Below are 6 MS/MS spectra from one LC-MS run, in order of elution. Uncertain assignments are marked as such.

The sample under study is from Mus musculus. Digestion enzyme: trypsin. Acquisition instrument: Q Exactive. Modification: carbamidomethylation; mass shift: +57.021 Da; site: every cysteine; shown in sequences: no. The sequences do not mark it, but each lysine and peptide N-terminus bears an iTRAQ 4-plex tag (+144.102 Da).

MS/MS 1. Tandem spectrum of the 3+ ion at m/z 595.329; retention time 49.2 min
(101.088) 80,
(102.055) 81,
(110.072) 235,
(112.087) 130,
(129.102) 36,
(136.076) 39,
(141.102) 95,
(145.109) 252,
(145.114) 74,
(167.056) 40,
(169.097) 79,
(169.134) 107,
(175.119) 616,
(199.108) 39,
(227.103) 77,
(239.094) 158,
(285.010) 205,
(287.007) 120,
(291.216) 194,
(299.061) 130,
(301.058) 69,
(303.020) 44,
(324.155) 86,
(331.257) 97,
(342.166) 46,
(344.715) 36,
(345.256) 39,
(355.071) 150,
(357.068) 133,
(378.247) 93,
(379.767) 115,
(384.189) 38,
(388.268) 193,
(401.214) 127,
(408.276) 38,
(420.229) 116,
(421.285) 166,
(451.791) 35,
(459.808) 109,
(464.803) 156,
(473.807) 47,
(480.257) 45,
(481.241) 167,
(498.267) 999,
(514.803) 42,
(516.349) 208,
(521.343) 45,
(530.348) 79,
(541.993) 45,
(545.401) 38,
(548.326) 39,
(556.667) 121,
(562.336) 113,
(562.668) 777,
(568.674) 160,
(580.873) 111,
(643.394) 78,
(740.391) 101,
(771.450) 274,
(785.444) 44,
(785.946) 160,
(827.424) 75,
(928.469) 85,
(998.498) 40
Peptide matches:
1. KKS(ph)TSLEPPER, 98%
Annotated peaks:
(101.088) 80 [?],
(102.055) 81 [imm(E)],
(110.072) 235 [?],
(112.087) 130 [imm(R-NH3)],
(129.102) 36 [?],
(136.076) 39 [?],
(141.102) 95 [?],
(145.109) 252 [tag ion],
(145.114) 74 [?],
(167.056) 40 [?],
(169.097) 79 [?],
(169.134) 107 [?],
(175.119) 616 [y1],
(199.108) 39 [?],
(227.103) 77 [?],
(239.094) 158 [?],
(285.010) 205 [?],
(287.007) 120 [?],
(291.216) 194 [?],
(299.061) 130 [?],
(301.058) 69 [?],
(303.020) 44 [?],
(324.155) 86 [int EPP],
(331.257) 97 [?],
(342.166) 46 [?],
(344.715) 36 [?],
(345.256) 39 [b2++],
(355.071) 150 [?],
(357.068) 133 [?],
(378.247) 93 [?],
(379.767) 115 [b3-H3PO4++],
(384.189) 38 [y3-NH3],
(388.268) 193 [?],
(401.214) 127 [y3],
(408.276) 38 [?],
(420.229) 116 [?],
(421.285) 166 [?],
(451.791) 35 [?],
(459.808) 109 [?],
(464.803) 156 [?],
(473.807) 47 [b5-H3PO4++],
(480.257) 45 [y4-H2O],
(481.241) 167 [y4-NH3],
(498.267) 999 [y4],
(514.803) 42 [?],
(516.349) 208 [?],
(521.343) 45 [?],
(530.348) 79 [b6-H3PO4++],
(541.993) 45 [?],
(545.401) 38 [?],
(548.326) 39 [?],
(556.667) 121 [?],
(562.336) 113 [?],
(562.668) 777 [p-H3PO4+++],
(568.674) 160 [?],
(580.873) 111 [?],
(643.394) 78 [b8-H3PO4++],
(740.391) 101 [y6],
(771.450) 274 [?],
(785.444) 44 [?],
(785.946) 160 [?],
(827.424) 75 [y7],
(928.469) 85 [y8],
(998.498) 40 [?]

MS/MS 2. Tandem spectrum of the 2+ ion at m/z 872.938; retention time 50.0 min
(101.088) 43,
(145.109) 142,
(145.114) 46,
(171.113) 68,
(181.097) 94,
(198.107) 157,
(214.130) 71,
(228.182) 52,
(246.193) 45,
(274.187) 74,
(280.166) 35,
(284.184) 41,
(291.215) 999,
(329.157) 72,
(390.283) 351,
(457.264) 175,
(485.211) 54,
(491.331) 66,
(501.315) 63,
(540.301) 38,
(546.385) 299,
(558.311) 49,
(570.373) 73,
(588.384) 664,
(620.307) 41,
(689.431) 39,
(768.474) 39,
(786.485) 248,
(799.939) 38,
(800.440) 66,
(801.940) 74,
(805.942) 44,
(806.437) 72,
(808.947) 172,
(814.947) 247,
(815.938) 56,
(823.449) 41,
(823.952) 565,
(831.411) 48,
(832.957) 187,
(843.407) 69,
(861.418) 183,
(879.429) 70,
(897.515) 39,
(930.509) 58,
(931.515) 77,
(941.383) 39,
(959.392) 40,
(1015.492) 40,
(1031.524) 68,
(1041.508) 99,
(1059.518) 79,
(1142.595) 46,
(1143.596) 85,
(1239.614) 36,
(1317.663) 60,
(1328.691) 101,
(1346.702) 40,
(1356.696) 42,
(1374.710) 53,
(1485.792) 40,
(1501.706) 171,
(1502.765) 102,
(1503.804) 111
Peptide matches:
1. RSS(ph)TSSEPTPTVK, 35%
2. RS(ph)STSSEPTPTVK, 20%
3. RSSTSS(ph)EPTPTVK, 15%
4. RSSTS(ph)SEPTPTVK, 15%
5. anything else, 15%
Annotated peaks, assuming the first:
(101.088) 43 [?],
(145.109) 142 [tag ion],
(145.114) 46 [?],
(171.113) 68 [?],
(181.097) 94 [?],
(198.107) 157 [?],
(214.130) 71 [?],
(228.182) 52 [?],
(246.193) 45 [?],
(274.187) 74 [y1-NH3],
(280.166) 35 [?],
(284.184) 41 [?],
(291.215) 999 [y1],
(329.157) 72 [?],
(390.283) 351 [y2],
(457.264) 175 [b3-H3PO4],
(485.211) 54 [?],
(491.331) 66 [y3],
(501.315) 63 [?],
(540.301) 38 [?],
(546.385) 299 [?],
(558.311) 49 [b4-H3PO4],
(570.373) 73 [y4-H2O],
(588.384) 664 [y4],
(620.307) 41 [?],
(689.431) 39 [y5],
(768.474) 39 [y6-H2O],
(786.485) 248 [y6],
(799.939) 38 [?],
(800.440) 66 [?],
(801.940) 74 [?],
(805.942) 44 [?],
(806.437) 72 [?],
(808.947) 172 [?],
(814.947) 247 [?],
(815.938) 56 [?],
(823.449) 41 [?],
(823.952) 565 [p-H3PO4++],
(831.411) 48 [?],
(832.957) 187 [?],
(843.407) 69 [?],
(861.418) 183 [b7-H3PO4],
(879.429) 70 [?],
(897.515) 39 [y7-H2O],
(930.509) 58 [?],
(931.515) 77 [?],
(941.383) 39 [b7-H2O],
(959.392) 40 [b7],
(1015.492) 40 [?],
(1031.524) 68 [?],
(1041.508) 99 [?],
(1059.518) 79 [b9-H3PO4],
(1142.595) 46 [?],
(1143.596) 85 [?],
(1239.614) 36 [?],
(1317.663) 60 [?],
(1328.691) 101 [?],
(1346.702) 40 [y12-H3PO4],
(1356.696) 42 [b12-H3PO4],
(1374.710) 53 [?],
(1485.792) 40 [?],
(1501.706) 171 [?],
(1502.765) 102 [?],
(1503.804) 111 [?]

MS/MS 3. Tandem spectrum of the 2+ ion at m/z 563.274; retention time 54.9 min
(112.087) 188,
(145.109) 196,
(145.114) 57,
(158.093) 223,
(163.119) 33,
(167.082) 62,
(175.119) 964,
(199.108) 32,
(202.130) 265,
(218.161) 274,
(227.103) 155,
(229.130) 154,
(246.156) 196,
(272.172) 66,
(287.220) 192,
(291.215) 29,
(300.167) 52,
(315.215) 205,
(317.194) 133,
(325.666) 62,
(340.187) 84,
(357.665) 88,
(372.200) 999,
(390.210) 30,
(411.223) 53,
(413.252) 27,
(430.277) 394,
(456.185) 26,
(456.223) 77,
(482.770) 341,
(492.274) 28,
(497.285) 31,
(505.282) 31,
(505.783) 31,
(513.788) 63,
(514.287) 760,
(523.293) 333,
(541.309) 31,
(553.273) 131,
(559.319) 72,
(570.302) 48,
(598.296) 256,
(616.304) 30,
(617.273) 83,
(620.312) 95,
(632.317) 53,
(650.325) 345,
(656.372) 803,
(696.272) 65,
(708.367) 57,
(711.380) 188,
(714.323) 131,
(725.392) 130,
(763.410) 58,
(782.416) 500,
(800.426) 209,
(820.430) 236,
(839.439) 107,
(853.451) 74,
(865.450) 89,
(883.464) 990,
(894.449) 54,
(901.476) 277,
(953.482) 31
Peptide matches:
1. TGS(ph)PELAAR, 99%
Annotated peaks:
(112.087) 188 [imm(R-NH3)],
(145.109) 196 [tag ion],
(145.114) 57 [?],
(158.093) 223 [y1-NH3],
(163.119) 33 [?],
(167.082) 62 [?],
(175.119) 964 [y1],
(199.108) 32 [int PE-CO],
(202.130) 265 [?],
(218.161) 274 [a1],
(227.103) 155 [int PE],
(229.130) 154 [y2-NH3],
(246.156) 196 [b1],
(272.172) 66 [?],
(287.220) 192 [?],
(291.215) 29 [?],
(300.167) 52 [y3-NH3],
(315.215) 205 [?],
(317.194) 133 [y3],
(325.666) 62 [?],
(340.187) 84 [int PEL],
(357.665) 88 [?],
(372.200) 999 [b3-H3PO4],
(390.210) 30 [?],
(411.223) 53 [int PELA],
(413.252) 27 [y4-NH3],
(430.277) 394 [y4],
(456.185) 26 [?],
(456.223) 77 [?],
(482.770) 341 [?],
(492.274) 28 [?],
(497.285) 31 [?],
(505.282) 31 [?],
(505.783) 31 [?],
(513.788) 63 [?],
(514.287) 760 [p-H3PO4++],
(523.293) 333 [?],
(541.309) 31 [y5-H2O],
(553.273) 131 [?],
(559.319) 72 [y5],
(570.302) 48 [?],
(598.296) 256 [b5-H3PO4],
(616.304) 30 [?],
(617.273) 83 [?],
(620.312) 95 [?],
(632.317) 53 [?],
(650.325) 345 [?],
(656.372) 803 [y6],
(696.272) 65 [b5],
(708.367) 57 [?],
(711.380) 188 [b6-H3PO4],
(714.323) 131 [?],
(725.392) 130 [y7-H3PO4],
(763.410) 58 [?],
(782.416) 500 [b7-H3PO4],
(800.426) 209 [?],
(820.430) 236 [?],
(839.439) 107 [?],
(853.451) 74 [b8-H3PO4],
(865.450) 89 [?],
(883.464) 990 [?],
(894.449) 54 [?],
(901.476) 277 [?],
(953.482) 31 [?]

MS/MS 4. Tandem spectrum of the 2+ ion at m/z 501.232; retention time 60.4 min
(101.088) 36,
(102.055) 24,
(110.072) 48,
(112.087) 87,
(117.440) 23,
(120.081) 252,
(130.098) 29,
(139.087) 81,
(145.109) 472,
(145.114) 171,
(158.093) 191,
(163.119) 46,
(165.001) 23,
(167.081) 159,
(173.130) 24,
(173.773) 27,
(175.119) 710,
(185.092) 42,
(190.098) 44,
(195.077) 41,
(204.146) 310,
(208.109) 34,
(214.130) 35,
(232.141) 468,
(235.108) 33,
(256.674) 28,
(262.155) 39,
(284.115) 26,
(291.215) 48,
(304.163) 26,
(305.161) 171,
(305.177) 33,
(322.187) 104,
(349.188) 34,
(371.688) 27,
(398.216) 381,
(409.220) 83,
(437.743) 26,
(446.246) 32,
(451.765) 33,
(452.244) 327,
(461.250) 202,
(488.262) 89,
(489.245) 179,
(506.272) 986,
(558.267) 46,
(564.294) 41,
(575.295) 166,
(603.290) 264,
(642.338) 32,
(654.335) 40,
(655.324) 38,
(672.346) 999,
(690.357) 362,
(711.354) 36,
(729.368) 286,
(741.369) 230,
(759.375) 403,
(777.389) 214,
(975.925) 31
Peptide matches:
1. SPS(ph)PSFR, 98%
Annotated peaks:
(101.088) 36 [?],
(102.055) 24 [?],
(110.072) 48 [?],
(112.087) 87 [imm(R-NH3)],
(117.440) 23 [?],
(120.081) 252 [imm(F)],
(130.098) 29 [?],
(139.087) 81 [?],
(145.109) 472 [tag ion],
(145.114) 171 [?],
(158.093) 191 [y1-NH3],
(163.119) 46 [?],
(165.001) 23 [?],
(167.081) 159 [int PS-H2O],
(173.130) 24 [?],
(173.773) 27 [?],
(175.119) 710 [y1],
(185.092) 42 [int PS],
(190.098) 44 [?],
(195.077) 41 [?],
(204.146) 310 [a1],
(208.109) 34 [?],
(214.130) 35 [?],
(232.141) 468 [b1],
(235.108) 33 [int SF],
(256.674) 28 [?],
(262.155) 39 [?],
(284.115) 26 [?],
(291.215) 48 [?],
(304.163) 26 [?],
(305.161) 171 [y2-NH3],
(305.177) 33 [?],
(322.187) 104 [y2],
(349.188) 34 [?],
(371.688) 27 [?],
(398.216) 381 [b3-H3PO4],
(409.220) 83 [y3],
(437.743) 26 [?],
(446.246) 32 [?],
(451.765) 33 [?],
(452.244) 327 [p-H3PO4++],
(461.250) 202 [?],
(488.262) 89 [y4-H2O],
(489.245) 179 [y4-NH3],
(506.272) 986 [y4],
(558.267) 46 [?],
(564.294) 41 [?],
(575.295) 166 [y5-H3PO4],
(603.290) 264 [?],
(642.338) 32 [?],
(654.335) 40 [?],
(655.324) 38 [?],
(672.346) 999 [y6-H3PO4],
(690.357) 362 [?],
(711.354) 36 [?],
(729.368) 286 [b6-H3PO4],
(741.369) 230 [?],
(759.375) 403 [?],
(777.389) 214 [?],
(975.925) 31 [?]

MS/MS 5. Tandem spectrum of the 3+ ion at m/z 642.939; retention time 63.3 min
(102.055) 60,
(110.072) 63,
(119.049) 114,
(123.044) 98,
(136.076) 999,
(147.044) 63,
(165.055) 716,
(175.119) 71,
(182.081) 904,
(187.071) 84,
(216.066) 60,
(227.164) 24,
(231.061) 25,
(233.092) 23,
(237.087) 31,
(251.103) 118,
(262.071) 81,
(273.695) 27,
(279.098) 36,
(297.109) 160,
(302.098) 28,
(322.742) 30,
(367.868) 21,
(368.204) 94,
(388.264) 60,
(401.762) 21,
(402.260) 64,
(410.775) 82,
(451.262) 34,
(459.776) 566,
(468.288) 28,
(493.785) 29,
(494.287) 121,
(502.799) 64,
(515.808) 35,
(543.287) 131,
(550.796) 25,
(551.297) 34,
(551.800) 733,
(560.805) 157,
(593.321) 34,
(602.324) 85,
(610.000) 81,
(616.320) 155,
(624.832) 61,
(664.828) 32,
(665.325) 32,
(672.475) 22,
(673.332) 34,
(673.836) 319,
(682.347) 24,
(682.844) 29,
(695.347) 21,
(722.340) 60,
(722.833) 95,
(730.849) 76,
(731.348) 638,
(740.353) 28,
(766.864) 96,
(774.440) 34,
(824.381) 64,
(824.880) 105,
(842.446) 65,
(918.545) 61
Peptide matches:
1. RKVMDS(ph)DEDDADY, 99%
Annotated peaks:
(102.055) 60 [imm(E)],
(110.072) 63 [?],
(119.049) 114 [?],
(123.044) 98 [?],
(136.076) 999 [imm(Y)],
(147.044) 63 [?],
(165.055) 716 [?],
(175.119) 71 [?],
(182.081) 904 [y1],
(187.071) 84 [int DA],
(216.066) 60 [?],
(227.164) 24 [?],
(231.061) 25 [int DD],
(233.092) 23 [?],
(237.087) 31 [?],
(251.103) 118 [?],
(262.071) 81 [?],
(273.695) 27 [?],
(279.098) 36 [y2-H2O],
(297.109) 160 [y2],
(302.098) 28 [int DDA],
(322.742) 30 [?],
(367.868) 21 [?],
(368.204) 94 [?],
(388.264) 60 [?],
(401.762) 21 [?],
(402.260) 64 [b4++],
(410.775) 82 [?],
(451.262) 34 [b5-NH3++],
(459.776) 566 [b5++],
(468.288) 28 [?],
(493.785) 29 [?],
(494.287) 121 [b6-H3PO4++],
(502.799) 64 [?],
(515.808) 35 [?],
(543.287) 131 [?],
(550.796) 25 [?],
(551.297) 34 [?],
(551.800) 733 [b7-H3PO4++],
(560.805) 157 [?],
(593.321) 34 [?],
(602.324) 85 [?],
(610.000) 81 [?],
(616.320) 155 [b8-H3PO4++],
(624.832) 61 [?],
(664.828) 32 [?],
(665.325) 32 [?],
(672.475) 22 [b3],
(673.332) 34 [?],
(673.836) 319 [b9-H3PO4++],
(682.347) 24 [?],
(682.844) 29 [?],
(695.347) 21 [?],
(722.340) 60 [?],
(722.833) 95 [?],
(730.849) 76 [?],
(731.348) 638 [b10-H3PO4++],
(740.353) 28 [?],
(766.864) 96 [b11-H3PO4++],
(774.440) 34 [?],
(824.381) 64 [b12-H3PO4++],
(824.880) 105 [b12-H3PO4++ 13C],
(842.446) 65 [?],
(918.545) 61 [b5]

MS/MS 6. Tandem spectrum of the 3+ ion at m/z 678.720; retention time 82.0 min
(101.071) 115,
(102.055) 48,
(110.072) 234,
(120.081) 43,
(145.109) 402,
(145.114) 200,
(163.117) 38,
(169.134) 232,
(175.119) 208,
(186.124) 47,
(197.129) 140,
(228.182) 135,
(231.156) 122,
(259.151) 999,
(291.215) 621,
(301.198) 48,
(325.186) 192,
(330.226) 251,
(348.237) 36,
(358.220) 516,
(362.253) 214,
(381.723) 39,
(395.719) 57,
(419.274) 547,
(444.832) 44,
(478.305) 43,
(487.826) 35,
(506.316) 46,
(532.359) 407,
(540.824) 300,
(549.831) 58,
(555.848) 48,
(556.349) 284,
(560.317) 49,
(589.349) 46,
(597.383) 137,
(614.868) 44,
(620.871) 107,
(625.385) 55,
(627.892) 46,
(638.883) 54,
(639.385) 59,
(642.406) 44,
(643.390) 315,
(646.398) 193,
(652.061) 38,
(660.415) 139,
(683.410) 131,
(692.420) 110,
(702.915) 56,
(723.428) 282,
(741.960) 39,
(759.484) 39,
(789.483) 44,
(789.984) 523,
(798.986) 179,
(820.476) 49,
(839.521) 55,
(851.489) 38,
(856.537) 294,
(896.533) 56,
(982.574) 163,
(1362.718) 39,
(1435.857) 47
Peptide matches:
1. NVPVQKGS(ph)PVQLGAK, 99%
Annotated peaks:
(101.071) 115 [imm(Q)],
(102.055) 48 [?],
(110.072) 234 [?],
(120.081) 43 [?],
(145.109) 402 [tag ion],
(145.114) 200 [?],
(163.117) 38 [?],
(169.134) 232 [int VP-CO],
(175.119) 208 [?],
(186.124) 47 [?],
(197.129) 140 [int VP],
(228.182) 135 [?],
(231.156) 122 [a1],
(259.151) 999 [b1],
(291.215) 621 [y1],
(301.198) 48 [?],
(325.186) 192 [int PVQ],
(330.226) 251 [a2],
(348.237) 36 [?],
(358.220) 516 [b2],
(362.253) 214 [y2],
(381.723) 39 [?],
(395.719) 57 [?],
(419.274) 547 [y3],
(444.832) 44 [?],
(478.305) 43 [?],
(487.826) 35 [?],
(506.316) 46 [b7++],
(532.359) 407 [y4],
(540.824) 300 [b8-H3PO4++],
(549.831) 58 [?],
(555.848) 48 [?],
(556.349) 284 [?],
(560.317) 49 [?],
(589.349) 46 [b9-H3PO4++],
(597.383) 137 [int PVQK],
(614.868) 44 [?],
(620.871) 107 [?],
(625.385) 55 [?],
(627.892) 46 [y10-H3PO4++],
(638.883) 54 [b10-H3PO4++],
(639.385) 59 [b10-H3PO4++ 13C],
(642.406) 44 [?],
(643.390) 315 [y5-NH3],
(646.398) 193 [?],
(652.061) 38 [?],
(660.415) 139 [y5],
(683.410) 131 [?],
(692.420) 110 [?],
(702.915) 56 [b11-H3PO4++],
(723.428) 282 [?],
(741.960) 39 [?],
(759.484) 39 [y6],
(789.483) 44 [?],
(789.984) 523 [y13-H3PO4++],
(798.986) 179 [?],
(820.476) 49 [?],
(839.521) 55 [?],
(851.489) 38 [?],
(856.537) 294 [y7],
(896.533) 56 [?],
(982.574) 163 [y9-H3PO4],
(1362.718) 39 [?],
(1435.857) 47 [?]